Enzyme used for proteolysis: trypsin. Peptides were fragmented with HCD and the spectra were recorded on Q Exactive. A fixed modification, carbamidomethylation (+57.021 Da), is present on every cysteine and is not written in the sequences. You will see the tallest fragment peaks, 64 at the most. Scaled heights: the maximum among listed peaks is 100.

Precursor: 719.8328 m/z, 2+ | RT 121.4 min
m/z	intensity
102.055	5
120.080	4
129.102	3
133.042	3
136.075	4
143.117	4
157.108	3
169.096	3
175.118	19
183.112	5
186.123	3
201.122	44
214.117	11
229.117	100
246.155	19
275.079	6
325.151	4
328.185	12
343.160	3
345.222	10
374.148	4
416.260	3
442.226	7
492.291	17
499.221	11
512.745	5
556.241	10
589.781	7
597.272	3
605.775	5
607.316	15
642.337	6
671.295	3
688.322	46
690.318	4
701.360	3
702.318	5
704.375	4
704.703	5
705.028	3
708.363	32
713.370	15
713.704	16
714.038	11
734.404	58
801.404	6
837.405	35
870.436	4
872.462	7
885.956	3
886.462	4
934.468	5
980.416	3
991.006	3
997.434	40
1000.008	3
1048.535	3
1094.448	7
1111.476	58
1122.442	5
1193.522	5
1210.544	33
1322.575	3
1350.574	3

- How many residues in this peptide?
  12 amino acid residues.

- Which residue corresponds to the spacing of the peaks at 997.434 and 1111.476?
  The interval measures 114.042 and matches asparagine (N), residue mass 114.043.

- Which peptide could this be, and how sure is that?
    VEVNCETDFVAR (0.99)

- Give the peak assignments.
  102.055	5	imm(E)
120.080	4	imm(F)
129.102	3	unknown
133.042	3	imm(C(cam))
136.075	4	unknown
143.117	4	unknown
157.108	3	y1-H2O
169.096	3	unknown
175.118	19	y1
183.112	5	unknown
186.123	3	VN-CO internal
201.122	44	a2
214.117	11	VN internal
229.117	100	b2
246.155	19	y2
275.079	6	NC internal
325.151	4	EVN-H2O internal
328.185	12	b3
343.160	3	EVN internal
345.222	10	y3
374.148	4	VNC internal
416.260	3	unknown
442.226	7	b4
492.291	17	y4
499.221	11	y8^2
512.745	5	unknown
556.241	10	y9^2
589.781	7	unknown
597.272	3	unknown
605.775	5	y10^2
607.316	15	y5
642.337	6	unknown
671.295	3	unknown
688.322	46	unknown
690.318	4	unknown
701.360	3	unknown
702.318	5	unknown
704.375	4	unknown
704.703	5	unknown
705.028	3	unknown
708.363	32	y6
713.370	15	unknown
713.704	16	unknown
714.038	11	unknown
734.404	58	unknown
801.404	6	unknown
837.405	35	y7
870.436	4	unknown
872.462	7	unknown
885.956	3	unknown
886.462	4	unknown
934.468	5	unknown
980.416	3	y8-NH3
991.006	3	unknown
997.434	40	y8
1000.008	3	unknown
1048.535	3	unknown
1094.448	7	b9
1111.476	58	y9
1122.442	5	unknown
1193.522	5	unknown
1210.544	33	y10
1322.575	3	unknown
1350.574	3	unknown

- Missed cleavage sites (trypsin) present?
  Zero missed sites.

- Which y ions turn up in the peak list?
  y1, y2, y3, y4, y5, y6, y7, y8, y9 and y10.

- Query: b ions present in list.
  b2, b3, b4 and b9.